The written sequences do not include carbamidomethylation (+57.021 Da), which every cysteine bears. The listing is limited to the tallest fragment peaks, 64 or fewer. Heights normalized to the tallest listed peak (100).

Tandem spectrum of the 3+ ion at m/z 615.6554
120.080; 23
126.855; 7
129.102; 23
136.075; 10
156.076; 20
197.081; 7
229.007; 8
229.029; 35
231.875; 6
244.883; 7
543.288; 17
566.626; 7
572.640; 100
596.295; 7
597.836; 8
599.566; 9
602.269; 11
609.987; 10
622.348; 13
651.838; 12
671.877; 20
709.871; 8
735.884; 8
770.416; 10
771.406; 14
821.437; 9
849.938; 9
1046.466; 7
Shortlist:
1. [+42.0106]-SGCRVFIGRLNPAARE, 90%
Mods: acetylation on the N-terminus
Chemical formula: C78H129N27O23S
Monoisotopic mass: 1843.9475 Da
Mass error: -1.7 ppm
Explained intensity: 60%
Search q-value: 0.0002
Order taken from the database: G2-R4, F6-R9, L10-N11, P12-A13, R15-E16
Fragment ions:
120.080; 23 <imm. F>
126.855; 7 <unassigned>
129.102; 23 <unassigned>
136.075; 10 <unassigned>
156.076; 20 <unassigned>
197.081; 7 <unassigned>
229.007; 8 <unassigned>
229.029; 35 <unassigned>
231.875; 6 <unassigned>
244.883; 7 <unassigned>
543.288; 17 <y5>
566.626; 7 <unassigned>
572.640; 100 <y15^3+>
596.295; 7 <unassigned>
597.836; 8 <unassigned>
599.566; 9 <unassigned>
602.269; 11 <b5>
609.987; 10 <prec-NH3^3+>
622.348; 13 <y11^2+>
651.838; 12 <b11^2+>
671.877; 20 <y12^2+>
709.871; 8 <unassigned>
735.884; 8 <b13^2+>
770.416; 10 <y7>
771.406; 14 <b14^2+>
821.437; 9 <y14-NH3^2+>
849.938; 9 <y15-NH3^2+>
1046.466; 7 <unassigned>

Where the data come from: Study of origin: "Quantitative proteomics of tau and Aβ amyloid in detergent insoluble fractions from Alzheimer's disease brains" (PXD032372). The sample originates from Homo sapiens. Sample conditions: material: frontal cortex; clinical group: Alzheimer's disease. The protease here was Lys-N. Which instrument and fragmentation? Orbitrap Eclipse and HCD.